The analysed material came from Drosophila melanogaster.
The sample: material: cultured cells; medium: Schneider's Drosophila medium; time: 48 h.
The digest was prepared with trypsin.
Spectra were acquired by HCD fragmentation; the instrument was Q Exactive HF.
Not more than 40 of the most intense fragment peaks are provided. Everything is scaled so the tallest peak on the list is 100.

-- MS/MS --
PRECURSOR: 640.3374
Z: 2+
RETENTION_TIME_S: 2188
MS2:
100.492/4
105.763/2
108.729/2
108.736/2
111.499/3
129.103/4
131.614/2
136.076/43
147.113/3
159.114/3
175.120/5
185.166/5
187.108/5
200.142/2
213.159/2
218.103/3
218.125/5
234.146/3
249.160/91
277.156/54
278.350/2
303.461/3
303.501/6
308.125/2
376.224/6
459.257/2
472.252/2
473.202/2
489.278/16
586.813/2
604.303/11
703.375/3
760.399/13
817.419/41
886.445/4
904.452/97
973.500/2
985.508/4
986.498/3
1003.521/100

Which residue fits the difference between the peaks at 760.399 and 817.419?
With a residue mass of 57.021, glycine (G) matches the gap of 57.020.

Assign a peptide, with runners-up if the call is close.
YIVSGGVDNTVR
Probability: 0.99

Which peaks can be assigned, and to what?
- 1003.521: y10
- 904.452: y9
- 249.160: a2
- 277.156: b2
- 136.076: Imm-Y
- 817.419: y8
- 489.278: y4
- 760.399: y7
- 604.303: y5
- 376.224: b3
- 187.108: int. VS
- 175.120: y1
- 185.166: int. IV-CO
- 985.508: y10-H2O
- 886.445: y9-H2O
- 703.375: y6
- 159.114: int. VS-CO
- 986.498: y10-NH3
- 472.252: y4-NH3
- 213.159: int. IV